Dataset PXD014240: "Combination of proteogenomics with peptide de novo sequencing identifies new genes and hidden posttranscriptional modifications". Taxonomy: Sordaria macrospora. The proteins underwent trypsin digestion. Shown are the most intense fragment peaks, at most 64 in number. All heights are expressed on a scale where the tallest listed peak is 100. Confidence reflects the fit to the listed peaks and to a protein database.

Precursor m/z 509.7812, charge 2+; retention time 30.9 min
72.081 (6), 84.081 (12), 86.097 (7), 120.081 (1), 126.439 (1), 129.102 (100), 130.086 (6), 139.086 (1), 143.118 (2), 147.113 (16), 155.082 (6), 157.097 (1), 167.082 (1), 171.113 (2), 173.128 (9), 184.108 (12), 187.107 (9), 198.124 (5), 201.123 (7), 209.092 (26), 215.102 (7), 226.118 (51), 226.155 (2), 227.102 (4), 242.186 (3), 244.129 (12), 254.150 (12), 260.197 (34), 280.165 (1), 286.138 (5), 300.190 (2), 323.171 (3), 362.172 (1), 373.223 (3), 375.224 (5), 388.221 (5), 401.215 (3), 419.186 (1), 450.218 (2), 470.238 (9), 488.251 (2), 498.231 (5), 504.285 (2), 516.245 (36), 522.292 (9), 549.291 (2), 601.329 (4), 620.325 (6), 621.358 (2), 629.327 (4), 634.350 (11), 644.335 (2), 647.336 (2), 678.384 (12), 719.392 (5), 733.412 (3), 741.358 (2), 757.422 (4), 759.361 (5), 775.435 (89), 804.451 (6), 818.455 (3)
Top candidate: DKPGVFDLK
Estimated probability: 0.99
Modifications: none; Elemental formula: C47H75N11O14; Calculated mass: 1017.5495 Da; Precursor error: -1.6 ppm; Intensity explained: 74%; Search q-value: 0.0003; Peptide ends: one end was not made by the enzyme; Order not shown by the fragments: D1-K2
Peak annotations: 72.081 [Imm-V], 84.081 [Imm-K-NH3], 86.097 [Imm-L/I], 120.081 [Imm-F], 129.102 [y1-H2O], 130.086 [y1-NH3], 147.113 [y1], 155.082 [internal PG], 157.097 [internal GV], 226.118 [b2-H2O], 226.155 [internal KP], 227.102 [b2-NH3], 242.186 [y2-H2O], 244.129 [b2], 254.150 [internal PGV], 260.197 [y2], 323.171 [b3-H2O], 362.172 [internal VFD], 375.224 [y3], 388.221 [y7²⁺], 504.285 [y4-H2O], 516.245 [internal PGVFD], 522.292 [y4], 621.358 [y5], 629.327 [internal PGVFDL], 644.335 [b6], 678.384 [y6], 741.358 [b7-H2O], 757.422 [y7-H2O], 759.361 [b7], 775.435 [y7]